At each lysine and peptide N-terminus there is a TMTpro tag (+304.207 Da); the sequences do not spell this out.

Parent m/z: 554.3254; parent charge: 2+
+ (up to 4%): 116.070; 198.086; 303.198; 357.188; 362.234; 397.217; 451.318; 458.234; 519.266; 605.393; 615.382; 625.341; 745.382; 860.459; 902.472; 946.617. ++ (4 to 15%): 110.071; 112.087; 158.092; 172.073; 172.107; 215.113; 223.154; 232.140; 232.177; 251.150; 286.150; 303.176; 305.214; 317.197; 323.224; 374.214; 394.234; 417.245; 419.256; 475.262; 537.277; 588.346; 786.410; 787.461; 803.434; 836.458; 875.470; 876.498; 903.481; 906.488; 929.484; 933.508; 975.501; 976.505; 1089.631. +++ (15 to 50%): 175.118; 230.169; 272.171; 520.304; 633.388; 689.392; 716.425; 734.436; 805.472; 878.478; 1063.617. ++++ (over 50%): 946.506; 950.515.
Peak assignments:
- 175.12: y1 +R
- 232.14: y2 +G
- 303.18: y3 +A
- 374.21: y4 +A
- 475.26: y5 +T
- 588.35: y6 +I
- 689.39: y7 +T
- 419.26: b1 +N
- 520.30: b2 +T
- 633.39: b3 +I
- 734.44: b4 +T
- 805.47: b5 +A
- 158.09: y1-NH3
- 215.11: y2-NH3
- 286.15: y3-NH3
- 357.19: y4-NH3
- 458.23: y5-NH3
- 615.38: b3-H2O
- 716.43: b4-H2O
- 787.46: b5-H2O
- 605.39: a3
- 112.09: imm(R-NH3)
- 305.21: cleaved tag
Candidate sequences:
1. NTITAAGR (0.99)
Theoretical neutral mass: 1106.6369 Da; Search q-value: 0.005; Protein: Electron transfer flavoprotein subunit alpha, mitochondrial (Etfa, Q99LC5); Residues: 39-46; Neutral mass: 1106.636 Da; Specificity: one end was not made by the enzyme; Residues whose order the peaks leave open: none

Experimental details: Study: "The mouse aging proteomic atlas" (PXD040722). The sample was prepared from Mus musculus. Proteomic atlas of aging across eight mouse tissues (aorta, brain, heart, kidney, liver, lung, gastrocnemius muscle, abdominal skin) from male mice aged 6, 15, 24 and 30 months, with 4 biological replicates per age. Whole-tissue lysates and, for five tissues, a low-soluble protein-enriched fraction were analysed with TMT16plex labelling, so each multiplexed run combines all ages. Experimental condition: strain: C57BL/6J; genotype: wild type; mixed in run: ages 6, 15, 24 and 30 months. Enzymatic digestion was performed using trypsin. Instrument: Orbitrap Fusion Lumos.